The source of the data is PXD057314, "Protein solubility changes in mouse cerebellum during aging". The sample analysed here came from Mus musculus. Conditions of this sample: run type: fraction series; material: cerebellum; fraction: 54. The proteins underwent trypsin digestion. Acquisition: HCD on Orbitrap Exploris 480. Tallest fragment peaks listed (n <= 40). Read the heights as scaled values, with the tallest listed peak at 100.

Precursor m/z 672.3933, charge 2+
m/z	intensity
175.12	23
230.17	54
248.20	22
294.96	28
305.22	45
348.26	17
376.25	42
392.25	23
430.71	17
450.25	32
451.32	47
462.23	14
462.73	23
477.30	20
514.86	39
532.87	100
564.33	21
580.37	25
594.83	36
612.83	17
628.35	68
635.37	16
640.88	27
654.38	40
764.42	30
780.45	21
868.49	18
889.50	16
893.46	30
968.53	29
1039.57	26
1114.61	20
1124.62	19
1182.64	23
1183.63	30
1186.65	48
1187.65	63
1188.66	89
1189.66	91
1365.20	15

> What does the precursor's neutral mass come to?
Subtract 1.00728 from the m/z and multiply the result by 2: 1342.772 Da.

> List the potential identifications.
(+304.21)-ATSAEEK(+304.21), probability 99%

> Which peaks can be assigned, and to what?
- y1, 451.32
- intact tag, 305.22
- b1, 376.25
- b5, 764.42
- b6, 893.46
- y6, 968.53
- y2, 580.37
- y4, 780.45
- b3, 564.33
- b2, 477.30
- a1, 348.26
- b4, 635.37

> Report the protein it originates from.
Ankyrin-2 (Ank2, Q8C8R3), residues 1648 to 1654.

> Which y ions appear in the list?
y1, y2, y4 and y6.